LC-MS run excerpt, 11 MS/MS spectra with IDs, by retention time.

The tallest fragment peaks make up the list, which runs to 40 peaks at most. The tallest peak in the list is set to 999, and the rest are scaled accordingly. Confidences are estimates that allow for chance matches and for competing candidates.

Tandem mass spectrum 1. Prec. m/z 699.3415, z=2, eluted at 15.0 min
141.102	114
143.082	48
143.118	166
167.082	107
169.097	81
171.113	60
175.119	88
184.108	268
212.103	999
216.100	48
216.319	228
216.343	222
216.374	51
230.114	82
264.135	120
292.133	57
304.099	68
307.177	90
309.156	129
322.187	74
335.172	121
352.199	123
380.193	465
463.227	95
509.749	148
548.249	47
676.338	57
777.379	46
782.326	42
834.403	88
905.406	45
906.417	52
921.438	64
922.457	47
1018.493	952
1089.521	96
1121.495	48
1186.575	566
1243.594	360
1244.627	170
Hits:
#1 (cam)-PGPAPSGTNVGSSGR [0.85]
Matched intensity: 71%
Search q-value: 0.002
Fragment assignments:
175.119  y1 +R
463.227  y5
676.338  y7 +NV
777.379  y8 +T
834.403  y9 +G
921.438  y10 +S
1018.493  y11 +P
509.749  y11^2
1089.521  y12 +A
1186.575  y13 +P
1243.594  y14 +G
212.103  b2 +(cam)-PG
309.156  b3 +P
380.193  b4 +A
184.108  a2
352.199  a4
141.102  internal PA-CO
169.097  internal PA
216.100  internal TN

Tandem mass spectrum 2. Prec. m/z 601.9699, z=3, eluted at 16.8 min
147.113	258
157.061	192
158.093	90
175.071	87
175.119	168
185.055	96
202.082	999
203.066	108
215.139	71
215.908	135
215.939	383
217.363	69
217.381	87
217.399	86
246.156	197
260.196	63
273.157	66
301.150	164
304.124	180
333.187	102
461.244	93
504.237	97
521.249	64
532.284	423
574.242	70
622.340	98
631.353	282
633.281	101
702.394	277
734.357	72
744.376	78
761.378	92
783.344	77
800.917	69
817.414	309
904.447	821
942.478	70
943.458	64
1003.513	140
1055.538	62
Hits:
#1 SDLEDQRVVKEEEAR selected as M+1 [0.99]
Matched intensity: 18%
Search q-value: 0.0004
Fragment assignments:
175.119  y1 +R
246.156  y2 +A
504.237  y4 +EE
633.281  y5 +E
761.378  y6 +K
622.340  y10^2
744.376  y12^2 +ED
800.917  y13^2 +L
203.066  b2 +SD
158.093  y1-NH3
185.055  b2-H2O
175.071  a2

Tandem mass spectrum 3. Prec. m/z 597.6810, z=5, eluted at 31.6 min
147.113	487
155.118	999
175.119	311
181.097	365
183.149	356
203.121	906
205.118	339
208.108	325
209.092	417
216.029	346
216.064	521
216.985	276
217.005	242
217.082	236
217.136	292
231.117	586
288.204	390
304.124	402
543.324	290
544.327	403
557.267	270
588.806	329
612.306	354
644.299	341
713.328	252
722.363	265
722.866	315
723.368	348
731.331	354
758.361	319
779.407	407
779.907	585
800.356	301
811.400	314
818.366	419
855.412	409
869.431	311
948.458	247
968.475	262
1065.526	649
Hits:
#1 VDRADSSSEGGSPPTDYVTLHQEHELR selected as M+2 [0.90]
Matched intensity: 25%
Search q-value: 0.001
Fragment assignments:
175.119  y1 +R
288.204  y2 +L
811.400  y6
948.458  y7 +H
869.431  y14^2
612.306  y15^3 +P
557.267  b5
644.299  b6 +S
731.331  b7 +S
818.366  b8 +S
713.328  b7-H2O
800.356  b8-H2O

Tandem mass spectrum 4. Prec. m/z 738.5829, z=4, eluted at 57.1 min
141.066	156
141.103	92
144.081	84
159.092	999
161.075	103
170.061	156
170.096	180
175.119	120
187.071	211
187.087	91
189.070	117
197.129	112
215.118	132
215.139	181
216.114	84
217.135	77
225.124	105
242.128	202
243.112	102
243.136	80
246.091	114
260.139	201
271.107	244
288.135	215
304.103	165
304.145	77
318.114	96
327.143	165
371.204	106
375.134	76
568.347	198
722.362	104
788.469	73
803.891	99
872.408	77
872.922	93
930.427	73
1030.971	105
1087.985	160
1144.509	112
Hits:
#1 WTGMGELNSDDHYIYYC(cam)GQQSLRR selected as M+2 [0.90]
Matched intensity: 44%
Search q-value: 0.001
Fragment assignments:
175.119  y1 +R
722.362  y11^2
803.891  y12^2 +Y
872.408  y13^2 +H
1030.971  y16^2 +SDD
1087.985  y17^2 +N
1144.509  y18^2 +L
288.135  b2 +WT
327.143  b3-H2O
260.139  a2
246.091  internal GMG
318.114  internal MGE
375.134  internal GMGE
159.092  immonium W

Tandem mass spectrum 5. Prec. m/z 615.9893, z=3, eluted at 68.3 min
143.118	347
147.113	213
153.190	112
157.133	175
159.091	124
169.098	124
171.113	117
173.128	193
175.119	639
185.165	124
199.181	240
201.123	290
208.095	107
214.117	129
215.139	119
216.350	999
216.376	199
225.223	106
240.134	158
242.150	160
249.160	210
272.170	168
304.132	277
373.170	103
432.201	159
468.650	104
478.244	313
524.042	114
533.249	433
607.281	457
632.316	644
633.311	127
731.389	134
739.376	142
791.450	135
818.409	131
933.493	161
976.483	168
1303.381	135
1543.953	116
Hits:
#1 GSEVNVIGIGTSVVTC(cam)PR selected as M+1 [0.99]
Matched intensity: 29%
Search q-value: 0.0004
Fragment assignments:
175.119  y1 +R
272.170  y2 +P
432.201  y3 +C(cam)
533.249  y4 +T
632.316  y5 +V
731.389  y6 +V
818.409  y7 +S
976.483  y9 +GT
373.170  b4

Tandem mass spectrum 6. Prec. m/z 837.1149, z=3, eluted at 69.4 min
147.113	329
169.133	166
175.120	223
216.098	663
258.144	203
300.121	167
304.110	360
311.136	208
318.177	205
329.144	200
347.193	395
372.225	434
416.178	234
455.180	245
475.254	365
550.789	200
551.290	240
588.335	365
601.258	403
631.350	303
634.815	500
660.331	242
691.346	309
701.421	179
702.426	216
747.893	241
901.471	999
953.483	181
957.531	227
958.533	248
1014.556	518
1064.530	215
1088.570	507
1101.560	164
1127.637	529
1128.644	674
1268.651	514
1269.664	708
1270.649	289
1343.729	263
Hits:
#1 FRGHLDNISNNLLIGAINVENGK selected as M+1 [0.90]
Matched intensity: 35%
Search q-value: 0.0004
Fragment assignments:
147.113  y1 +K
318.177  y3 +NG
660.331  y6 +NVE
901.471  y9 +GAI
1014.556  y10 +I
1127.637  y11 +L
953.483  b8
634.815  b11^2 +SNN
691.346  b12^2 +L
747.893  b13^2 +L
1128.644  y11+i

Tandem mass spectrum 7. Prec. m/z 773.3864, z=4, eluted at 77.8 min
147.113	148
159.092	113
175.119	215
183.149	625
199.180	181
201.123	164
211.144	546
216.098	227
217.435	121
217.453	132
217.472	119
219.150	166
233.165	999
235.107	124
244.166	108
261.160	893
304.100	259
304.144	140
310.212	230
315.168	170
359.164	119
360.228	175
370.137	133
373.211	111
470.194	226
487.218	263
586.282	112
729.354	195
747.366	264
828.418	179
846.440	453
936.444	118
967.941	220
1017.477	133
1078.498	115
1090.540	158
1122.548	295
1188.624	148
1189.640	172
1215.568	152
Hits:
#1 IFVGDSQVPIVFENTDLHSYVVM(ox)NHGR selected as M+1 [0.90]
Matched intensity: 65%
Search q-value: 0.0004
Fragment assignments:
175.119  y1 +R
729.354  y6
828.418  y7 +V
1078.498  y9 +SY
1215.568  y10 +H
967.941  y16^2
1017.477  y17^2 +V
1122.548  y19^2 +PI
261.160  b2 +IF
360.228  b3 +V
747.366  b7
846.440  b8 +V
233.165  a2
183.149  internal PI-CO
211.144  internal PI
216.098  internal SQ
310.212  internal VPI
315.168  internal SQV

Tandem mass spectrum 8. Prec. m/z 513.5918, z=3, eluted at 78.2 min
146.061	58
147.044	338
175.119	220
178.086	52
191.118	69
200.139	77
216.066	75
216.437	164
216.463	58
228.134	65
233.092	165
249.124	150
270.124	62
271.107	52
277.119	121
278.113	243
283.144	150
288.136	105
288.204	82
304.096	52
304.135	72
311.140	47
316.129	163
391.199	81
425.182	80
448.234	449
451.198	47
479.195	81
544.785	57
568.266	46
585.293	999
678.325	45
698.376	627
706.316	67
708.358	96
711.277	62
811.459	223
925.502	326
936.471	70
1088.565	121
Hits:
#1 YS(-h2o)AFYNLLHC(cam)LR [0.85]
Matched intensity: 72%
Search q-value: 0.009
Fragment assignments:
175.119  y1 +R
288.204  y2 +L
448.234  y3 +C(cam)
585.293  y4 +H
698.376  y5 +L
811.459  y6 +L
925.502  y7 +N
1088.565  y8 +Y
544.785  y8^2
233.092  b2 +YS(-h2o)
451.198  b4 +AF
568.266  y4-NH3
711.277  b6-NH3
936.471  b8-H2O
200.139  internal NL-CO
228.134  internal NL
270.124  internal S(-h2o)AF-H2O
278.113  internal YN
283.144  internal FY-CO
288.136  internal S(-h2o)AF
311.140  internal FY
391.199  internal YNL
425.182  internal FYN

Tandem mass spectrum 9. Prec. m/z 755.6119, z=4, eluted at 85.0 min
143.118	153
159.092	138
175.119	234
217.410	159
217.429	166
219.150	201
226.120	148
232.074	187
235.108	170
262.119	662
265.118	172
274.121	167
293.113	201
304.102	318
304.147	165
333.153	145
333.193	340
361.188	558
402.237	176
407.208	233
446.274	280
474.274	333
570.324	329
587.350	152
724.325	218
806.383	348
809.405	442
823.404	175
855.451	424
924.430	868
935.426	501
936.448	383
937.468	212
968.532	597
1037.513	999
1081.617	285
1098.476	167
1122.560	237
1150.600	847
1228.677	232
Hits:
#1 ERFGSTQEYEAC(cam)FGQFILTPHIMTR selected as M+1 [0.90]
Matched intensity: 24%
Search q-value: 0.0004
Fragment assignments:
175.119  y1 +R
407.208  y3 +MT
855.451  y7
968.532  y8 +L
1081.617  y9 +I
1228.677  y10 +F
806.383  b7
935.426  b8 +E
1098.476  b9 +Y

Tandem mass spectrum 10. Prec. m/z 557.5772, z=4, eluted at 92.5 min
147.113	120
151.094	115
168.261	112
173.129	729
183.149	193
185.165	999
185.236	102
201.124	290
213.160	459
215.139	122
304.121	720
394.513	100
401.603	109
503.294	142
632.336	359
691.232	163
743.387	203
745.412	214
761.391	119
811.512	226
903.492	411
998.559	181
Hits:
#1 VLTVTAIRENLISALEEARK selected as M+1 [0.90]
Matched intensity: 65%
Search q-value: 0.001
Fragment assignments:
147.113  y1 +K
503.294  y4 +EAR
632.336  y5 +E
745.412  y6 +L
903.492  y8 +SA
213.160  b2 +VL
998.559  y9-H2O
185.165  a2
173.129  internal TV-CO
201.124  internal TV
215.139  internal LT

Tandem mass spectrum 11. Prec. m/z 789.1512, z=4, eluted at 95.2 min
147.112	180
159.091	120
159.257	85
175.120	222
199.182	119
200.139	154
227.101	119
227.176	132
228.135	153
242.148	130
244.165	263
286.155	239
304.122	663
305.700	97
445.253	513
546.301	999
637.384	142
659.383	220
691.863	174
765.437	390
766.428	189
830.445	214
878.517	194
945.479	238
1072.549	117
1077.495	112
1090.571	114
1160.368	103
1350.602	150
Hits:
#1 VGRPNLQLQMDLFHWQIMDGNLTGNVR selected as M+1 [0.85]
Matched intensity: 54%
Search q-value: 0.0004
Fragment assignments:
175.120  y1 +R
445.253  y4 +GNV
546.301  y5 +T
659.383  y6 +L
830.445  y8 +GN
945.479  y9 +D
637.384  b6
765.437  b7 +Q
878.517  b8 +L
200.139  internal NL-CO
228.135  internal NL
159.091  immonium W

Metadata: Sampled organism(s): Bos taurus. Experimental condition: material: anterior pituitary; time: 21 weeks of age. The protease here was trypsin. Which instrument and fragmentation? Q Exactive HF and HCD.